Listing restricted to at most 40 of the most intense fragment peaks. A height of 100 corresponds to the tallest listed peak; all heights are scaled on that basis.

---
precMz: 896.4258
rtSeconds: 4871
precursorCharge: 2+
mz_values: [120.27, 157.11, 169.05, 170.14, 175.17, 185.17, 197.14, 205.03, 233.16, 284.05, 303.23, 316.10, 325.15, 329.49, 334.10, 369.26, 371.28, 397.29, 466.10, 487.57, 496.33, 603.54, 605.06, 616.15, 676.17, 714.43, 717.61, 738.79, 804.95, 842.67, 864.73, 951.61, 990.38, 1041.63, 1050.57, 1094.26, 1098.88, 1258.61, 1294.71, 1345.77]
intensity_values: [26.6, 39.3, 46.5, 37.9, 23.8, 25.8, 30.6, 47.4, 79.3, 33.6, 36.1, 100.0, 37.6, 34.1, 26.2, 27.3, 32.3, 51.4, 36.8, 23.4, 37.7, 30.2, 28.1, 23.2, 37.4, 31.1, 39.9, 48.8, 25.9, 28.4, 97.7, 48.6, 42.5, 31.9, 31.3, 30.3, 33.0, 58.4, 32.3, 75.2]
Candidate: TMTISC(+57.02)FSFTEIAQR
Posterior probability: 99%
Other contenders: none
Modifications: carbamidomethylation on C6 | Mass error: +2.2 ppm | Organism: Methylorubrum extorquens | Neutral mass: 1790.837 Da | Stretches of unproven order: T1-M2, I12-A13
Annotated peaks:
imm. F 120.27
y1-H2O 157.11
y1 175.17
a2 205.03
b2 233.16
y2 303.23
b3 334.10
y4 487.57
y5 616.15
y6 717.61
y7 864.73
y8 951.61
y9 1098.88
y10 1258.61
y11 1345.77

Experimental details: Species of origin: Methylorubrum extorquens PA1. The sample: strain: PA1; material: bacterial cells. The protein sample was treated with trypsin for digestion. For these measurements the instrument was Orbitrap Fusion and fragmentation was done by HCD. MS2 resolution: low (0.5 m/z tolerance).